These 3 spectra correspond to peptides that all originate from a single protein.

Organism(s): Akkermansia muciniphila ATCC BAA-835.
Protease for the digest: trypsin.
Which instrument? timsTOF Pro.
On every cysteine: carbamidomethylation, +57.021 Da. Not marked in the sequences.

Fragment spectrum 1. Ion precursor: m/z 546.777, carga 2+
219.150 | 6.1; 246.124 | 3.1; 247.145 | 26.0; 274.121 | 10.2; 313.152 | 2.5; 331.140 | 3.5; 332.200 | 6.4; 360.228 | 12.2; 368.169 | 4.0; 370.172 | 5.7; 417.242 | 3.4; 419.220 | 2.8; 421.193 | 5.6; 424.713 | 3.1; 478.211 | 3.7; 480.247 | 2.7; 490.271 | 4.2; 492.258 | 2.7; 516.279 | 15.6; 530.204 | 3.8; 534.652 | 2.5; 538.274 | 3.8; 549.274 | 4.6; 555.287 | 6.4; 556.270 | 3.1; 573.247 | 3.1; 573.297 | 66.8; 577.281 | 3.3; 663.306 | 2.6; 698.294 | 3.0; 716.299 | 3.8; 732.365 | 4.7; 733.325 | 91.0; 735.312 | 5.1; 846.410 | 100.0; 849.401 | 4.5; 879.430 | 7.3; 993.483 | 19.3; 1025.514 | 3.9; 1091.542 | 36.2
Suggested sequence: VFLCGPSGAGK
Certainty: confident
Annotated peaks: {"y5": 419.220, "y6": 516.279, "y7": 573.297, "y8": 733.325, "y9": 846.410, "y10": 993.483, "b2": 247.145, "b3": 360.228, "b5": 577.281, "y7-H2O": 555.287, "y7-NH3": 556.270, "y8-NH3": 716.299, "a2": 219.150, "p-NH3++": 538.274, "LC internal": 274.121, "PSGA internal": 313.152, "PSGAG internal": 370.172, "FLC internal": 421.193, "FLCG internal": 478.211}

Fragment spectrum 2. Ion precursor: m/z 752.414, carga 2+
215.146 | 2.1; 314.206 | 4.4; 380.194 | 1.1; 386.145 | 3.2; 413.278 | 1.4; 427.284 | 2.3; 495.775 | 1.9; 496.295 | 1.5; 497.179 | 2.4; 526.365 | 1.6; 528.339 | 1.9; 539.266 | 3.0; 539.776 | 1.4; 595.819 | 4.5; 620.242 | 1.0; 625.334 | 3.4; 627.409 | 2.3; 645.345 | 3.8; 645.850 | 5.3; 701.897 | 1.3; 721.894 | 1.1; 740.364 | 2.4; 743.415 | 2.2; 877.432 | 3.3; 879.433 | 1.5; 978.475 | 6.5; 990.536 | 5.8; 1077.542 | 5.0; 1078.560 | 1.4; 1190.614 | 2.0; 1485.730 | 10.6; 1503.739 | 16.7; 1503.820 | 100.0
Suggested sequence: TLVIVTHDEHLAR
Certainty: confident
Annotated peaks: {"y4": 496.295, "y5": 625.334, "y6": 740.364, "y7": 877.432, "y8": 978.475, "y9": 1077.542, "y9++": 539.266, "y10": 1190.614, "y10++": 595.819, "y11++": 645.345, "y12++": 701.897, "b3": 314.206, "b4": 427.284, "b5": 526.365, "b6": 627.409, "b9-H2O": 990.536, "b9-H2O++": 495.775, "p-H2O++": 743.415, "p": 1503.820, "y11++ isotope": 645.850}

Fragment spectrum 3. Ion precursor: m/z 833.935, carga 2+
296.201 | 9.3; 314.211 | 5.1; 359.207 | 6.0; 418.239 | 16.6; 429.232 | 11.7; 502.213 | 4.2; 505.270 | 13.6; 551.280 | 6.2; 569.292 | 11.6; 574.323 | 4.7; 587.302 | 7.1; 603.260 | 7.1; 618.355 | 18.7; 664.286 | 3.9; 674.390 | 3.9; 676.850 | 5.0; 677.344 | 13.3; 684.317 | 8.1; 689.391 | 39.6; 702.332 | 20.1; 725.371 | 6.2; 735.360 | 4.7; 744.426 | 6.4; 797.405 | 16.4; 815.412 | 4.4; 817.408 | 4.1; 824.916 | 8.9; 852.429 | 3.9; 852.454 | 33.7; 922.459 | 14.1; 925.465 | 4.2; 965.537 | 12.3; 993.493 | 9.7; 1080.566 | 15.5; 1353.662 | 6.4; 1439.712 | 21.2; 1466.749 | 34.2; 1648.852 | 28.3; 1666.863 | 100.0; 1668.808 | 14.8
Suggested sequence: VTIDGTDIYALSATAR
Certainty: confident
Annotated peaks: {"y4": 418.239, "y5": 505.270, "y6": 618.355, "y7": 689.391, "y8": 852.454, "y9": 965.537, "y10": 1080.566, "y13": 1353.662, "y14": 1466.749, "b4": 429.232, "b6": 587.302, "b7": 702.332, "b8": 815.412, "b6-H2O": 569.292, "b7-H2O": 684.317, "b8-H2O": 797.405, "p": 1666.863}
Likely also present: LLSPYVAPYDATSIR [z=2] - b5 574.323, b7 744.426, y8 922.459, y9 993.493, y13 1439.712

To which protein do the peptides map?
ABC transporter related (Amuc_0403, B2UNC9).

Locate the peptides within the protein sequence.
VFLCGPSGAGK (34-44), VTIDGTDIYALSATAR (62-77), TLVIVTHDEHLAR (191-203).

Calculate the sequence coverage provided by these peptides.
The protein has 217 residues and they cover 40 of them (18%).